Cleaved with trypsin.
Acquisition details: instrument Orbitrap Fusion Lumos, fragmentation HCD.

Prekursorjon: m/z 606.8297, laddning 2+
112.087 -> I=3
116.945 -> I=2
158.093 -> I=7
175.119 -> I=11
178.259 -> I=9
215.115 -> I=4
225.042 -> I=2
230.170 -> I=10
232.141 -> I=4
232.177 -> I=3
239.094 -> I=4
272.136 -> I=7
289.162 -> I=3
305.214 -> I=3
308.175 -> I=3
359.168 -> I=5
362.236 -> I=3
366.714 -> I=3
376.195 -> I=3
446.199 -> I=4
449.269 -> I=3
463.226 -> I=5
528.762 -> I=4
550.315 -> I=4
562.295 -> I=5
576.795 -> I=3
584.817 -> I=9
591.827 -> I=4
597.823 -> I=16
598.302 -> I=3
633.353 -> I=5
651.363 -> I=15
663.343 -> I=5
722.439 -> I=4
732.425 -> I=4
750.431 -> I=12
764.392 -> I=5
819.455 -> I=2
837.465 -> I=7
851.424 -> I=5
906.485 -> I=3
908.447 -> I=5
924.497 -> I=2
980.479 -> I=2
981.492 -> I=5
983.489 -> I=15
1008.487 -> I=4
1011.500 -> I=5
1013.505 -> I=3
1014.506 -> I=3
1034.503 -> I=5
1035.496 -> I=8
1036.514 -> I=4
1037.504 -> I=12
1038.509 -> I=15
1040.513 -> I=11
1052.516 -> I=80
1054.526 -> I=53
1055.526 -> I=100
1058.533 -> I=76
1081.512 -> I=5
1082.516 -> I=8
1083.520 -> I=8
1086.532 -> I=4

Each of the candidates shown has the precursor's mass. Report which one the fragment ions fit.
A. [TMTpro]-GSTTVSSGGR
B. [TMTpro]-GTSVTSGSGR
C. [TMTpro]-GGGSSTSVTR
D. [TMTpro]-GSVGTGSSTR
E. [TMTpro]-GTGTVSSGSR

Option: A; peptide: [TMTpro]-GSTTVSSGGR. Matched b and y ion counts: 16 for A, 10 for B, 3 for C, 5 for D and 3 for E.

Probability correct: 0.99
Fragment assignments:
| m/z | ion |
|---|---|
| 112.087 | immonium R-NH3 |
| 158.093 | y1-NH3 |
| 175.119 | y1 |
| 215.115 | y2-NH3 |
| 232.141 | y2 |
| 272.136 | y3-NH3 |
| 289.162 | y3 |
| 305.214 | intact tag |
| 359.168 | y4-NH3 |
| 362.236 | b1 |
| 376.195 | y4 |
| 446.199 | y5-NH3 |
| 449.269 | b2 |
| 463.226 | y5 |
| 550.315 | b3 |
| 562.295 | y6 |
| 597.823 | p-H2O++ |
| 633.353 | b4-H2O |
| 651.363 | b4 |
| 663.343 | y7 |
| 722.439 | a5 |
| 732.425 | b5-H2O |
| 750.431 | b5 |
| 764.392 | y8 |
| 819.455 | b6-H2O |
| 837.465 | b6 |
| 851.424 | y9 |
| 906.485 | b7-H2O |
| 924.497 | b7 |